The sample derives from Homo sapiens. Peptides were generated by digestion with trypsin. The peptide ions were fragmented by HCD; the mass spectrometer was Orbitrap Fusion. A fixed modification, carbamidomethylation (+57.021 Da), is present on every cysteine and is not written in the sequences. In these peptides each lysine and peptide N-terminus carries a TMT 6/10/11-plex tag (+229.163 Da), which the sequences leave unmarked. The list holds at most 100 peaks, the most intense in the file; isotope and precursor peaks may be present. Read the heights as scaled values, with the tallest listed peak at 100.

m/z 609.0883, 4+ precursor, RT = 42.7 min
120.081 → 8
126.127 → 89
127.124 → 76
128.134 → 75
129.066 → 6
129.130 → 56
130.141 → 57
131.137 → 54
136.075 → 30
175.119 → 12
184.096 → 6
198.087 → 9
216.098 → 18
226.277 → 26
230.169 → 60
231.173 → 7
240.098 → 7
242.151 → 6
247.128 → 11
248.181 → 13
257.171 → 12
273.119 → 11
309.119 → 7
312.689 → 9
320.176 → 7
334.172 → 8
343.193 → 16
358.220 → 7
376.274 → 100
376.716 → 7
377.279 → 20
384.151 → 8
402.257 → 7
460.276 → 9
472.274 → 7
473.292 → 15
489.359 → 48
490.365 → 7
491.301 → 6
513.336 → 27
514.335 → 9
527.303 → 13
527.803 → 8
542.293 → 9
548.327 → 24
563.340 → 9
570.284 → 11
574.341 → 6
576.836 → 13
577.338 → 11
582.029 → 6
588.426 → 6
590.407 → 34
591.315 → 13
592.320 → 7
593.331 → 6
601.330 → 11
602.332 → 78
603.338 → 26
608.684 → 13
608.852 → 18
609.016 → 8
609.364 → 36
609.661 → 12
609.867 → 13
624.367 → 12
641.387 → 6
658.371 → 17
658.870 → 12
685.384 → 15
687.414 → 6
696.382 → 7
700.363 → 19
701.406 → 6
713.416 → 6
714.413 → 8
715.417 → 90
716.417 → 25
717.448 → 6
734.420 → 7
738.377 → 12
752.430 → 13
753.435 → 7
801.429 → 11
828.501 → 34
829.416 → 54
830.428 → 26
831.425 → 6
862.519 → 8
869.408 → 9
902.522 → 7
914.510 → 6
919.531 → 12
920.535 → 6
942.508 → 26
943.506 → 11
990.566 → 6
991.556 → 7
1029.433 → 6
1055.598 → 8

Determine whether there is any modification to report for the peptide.
The answer is no.

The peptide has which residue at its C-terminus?
K (lysine).

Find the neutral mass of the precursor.
2432.324 Da, where the mass equals 4 times (m/z − 1.00728).

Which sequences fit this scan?
TAAELLQSQGSQAGGSQTLK
Est. probability: 0.99

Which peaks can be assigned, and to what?
y1 376.27; y2 489.36; y3 590.41; y6 862.52; y7 919.53; y7^2+ 460.28; y8 990.57; b2 402.26; b3 473.29; b4 602.33; b5 715.42; b6 828.50; y7-NH3 902.52; a4 574.34; int. SQG 273.12; whole tag 230.17; reporter 126.13; reporter 127.12; reporter 128.13; reporter 129.13; reporter 130.14; reporter 131.14; whole tag isotope 231.17; y1 isotope 377.28; y2 isotope 490.37; b4 isotope 603.34; b5 isotope 716.42; y7 isotope 920.54

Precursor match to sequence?
Calculation gives m/z 609.0892, hence an error of -1.5 ppm.